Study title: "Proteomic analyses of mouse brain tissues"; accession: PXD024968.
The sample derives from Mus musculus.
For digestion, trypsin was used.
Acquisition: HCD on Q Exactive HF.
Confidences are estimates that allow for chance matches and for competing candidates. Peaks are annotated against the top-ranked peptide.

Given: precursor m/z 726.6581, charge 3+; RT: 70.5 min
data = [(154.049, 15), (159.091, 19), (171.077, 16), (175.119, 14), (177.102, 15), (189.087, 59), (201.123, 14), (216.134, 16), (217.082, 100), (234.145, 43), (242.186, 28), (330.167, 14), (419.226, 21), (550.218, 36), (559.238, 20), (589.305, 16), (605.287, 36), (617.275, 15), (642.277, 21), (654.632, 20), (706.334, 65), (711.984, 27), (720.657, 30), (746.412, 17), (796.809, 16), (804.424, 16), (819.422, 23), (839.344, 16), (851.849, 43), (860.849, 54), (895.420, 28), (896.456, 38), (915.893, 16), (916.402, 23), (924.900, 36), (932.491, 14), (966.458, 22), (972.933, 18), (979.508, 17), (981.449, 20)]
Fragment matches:
  234.15 y2+ +SK
  895.42 y8+
  966.46 y9+ +A
  860.85 y15++
  924.90 y16++ +K
  981.45 y17++ +L
  654.63 y17+++
  217.08 b2+ +SE
  330.17 b3+ +L
  589.31 b5+ +KM
  550.22 b9++
  642.28 b11++ +LA
  216.13 y2-H2O+
  851.85 y15-H2O++
  915.89 y16-H2O++
  916.40 y16-NH3++
  189.09 a2+
  720.66 prec-H2O+++
  201.12 internal-TV
  242.19 internal-LK
Best match: SELKMEIDDLASNMETVSK and a calcium ion in place of two protons (+37.947 Da), position not fixed by the fragments
Conf.: 40%
Also possible: another sequence or form 60%
Observed mass: 2176.952 Da